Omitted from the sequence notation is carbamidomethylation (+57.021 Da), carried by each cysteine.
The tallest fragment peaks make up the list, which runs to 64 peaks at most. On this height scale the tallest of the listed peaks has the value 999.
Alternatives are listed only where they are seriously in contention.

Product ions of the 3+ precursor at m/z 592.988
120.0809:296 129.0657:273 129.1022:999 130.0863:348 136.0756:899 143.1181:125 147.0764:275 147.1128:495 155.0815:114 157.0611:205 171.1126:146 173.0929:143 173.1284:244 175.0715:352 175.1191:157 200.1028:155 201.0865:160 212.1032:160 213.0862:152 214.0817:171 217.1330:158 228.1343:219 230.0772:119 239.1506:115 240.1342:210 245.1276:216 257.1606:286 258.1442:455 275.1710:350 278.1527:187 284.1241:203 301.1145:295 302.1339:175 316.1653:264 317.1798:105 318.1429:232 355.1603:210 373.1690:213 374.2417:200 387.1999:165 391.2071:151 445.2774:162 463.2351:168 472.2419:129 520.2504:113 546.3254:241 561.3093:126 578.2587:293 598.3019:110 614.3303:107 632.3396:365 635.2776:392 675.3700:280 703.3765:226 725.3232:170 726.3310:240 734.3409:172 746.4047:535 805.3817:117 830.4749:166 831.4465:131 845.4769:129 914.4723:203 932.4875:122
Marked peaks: 147.1128 -> y1, 275.1710 -> y2, 374.2417 -> y3, 445.2774 -> y4, 546.3254 -> y5, 675.3700 -> y6, 746.4047 -> y7, 845.4769 -> y8, 317.1798 -> b3, 561.3093 -> b5, 632.3396 -> b6, 703.3765 -> b7, 831.4465 -> b8, 932.4875 -> b9, 129.1022 -> y1-H2O, 130.0863 -> y1-NH3, 257.1606 -> y2-H2O, 258.1442 -> y2-NH3, 614.3303 -> b6-H2O, 914.4723 -> b9-H2O, 284.1241 -> AET-H2O internal, 302.1339 -> AET internal, 316.1653 -> PFA internal, 120.0809 -> imm F
Likeliest peptide: KSTPFAAQTVAETAVQK
Estimated confidence: very high, 99%
Alternatives: none found
Modified residues: none
Molecular formula: C78H129N21O26
Share of listed intensity explained: 45%
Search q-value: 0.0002
From protein: Small ribosomal subunit protein uS11 (rpsK, Q73PK9)
Protein's organism: Treponema denticola
Precursor neutral mass: 1775.942 Da
Residues the ladder does not order: K1-T3, P4-F5

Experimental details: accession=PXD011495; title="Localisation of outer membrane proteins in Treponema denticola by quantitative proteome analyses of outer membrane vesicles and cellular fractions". Taxonomy: Treponema denticola ATCC 35405. The sample: strain: ATCC 35405. Proteins were cut into peptides with trypsin. Spectrometer: Q Exactive.